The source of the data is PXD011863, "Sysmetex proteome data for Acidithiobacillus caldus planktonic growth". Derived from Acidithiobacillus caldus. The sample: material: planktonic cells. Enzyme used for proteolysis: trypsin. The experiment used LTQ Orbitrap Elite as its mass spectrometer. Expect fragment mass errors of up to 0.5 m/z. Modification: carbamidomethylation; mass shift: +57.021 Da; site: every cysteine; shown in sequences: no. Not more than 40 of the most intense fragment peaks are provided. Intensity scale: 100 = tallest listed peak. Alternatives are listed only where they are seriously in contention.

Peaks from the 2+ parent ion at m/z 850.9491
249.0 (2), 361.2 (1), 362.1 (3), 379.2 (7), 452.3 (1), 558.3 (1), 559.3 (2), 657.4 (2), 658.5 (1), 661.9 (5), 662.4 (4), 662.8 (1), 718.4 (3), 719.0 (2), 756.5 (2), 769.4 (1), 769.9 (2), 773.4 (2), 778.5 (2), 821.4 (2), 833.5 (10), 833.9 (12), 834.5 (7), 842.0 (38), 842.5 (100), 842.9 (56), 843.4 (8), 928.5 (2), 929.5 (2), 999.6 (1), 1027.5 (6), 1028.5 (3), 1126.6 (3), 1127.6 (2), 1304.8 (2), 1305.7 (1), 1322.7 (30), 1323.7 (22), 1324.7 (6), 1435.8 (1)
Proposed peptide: QHIPVVVNENMVGHK (prob. 0.90)
Share of listed intensity explained: 36%; Bonds covered: 5 of 14; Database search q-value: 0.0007; Protein match: Small ribosomal subunit protein uS19 (rpsS, A0A1E7YTS2); Position in protein: 56-70; Organism: Acidithiobacillus caldus; Neutral mass: 1699.884 Da
Fragment matches:
b_3-H2O	361.2
b_3-NH3	362.1
b_3	379.2
b_5-NH3	558.3
b_6-NH3	657.4
b_6-NH3 M+1	658.5
y_12++	661.9
y_13++	718.4
precursor-H2O++	842.0
y_8	928.5
y_9	1027.5
y_9 M+1	1028.5
y_10	1126.6
y_10 M+1	1127.6
y_12	1322.7
y_12 M+1	1323.7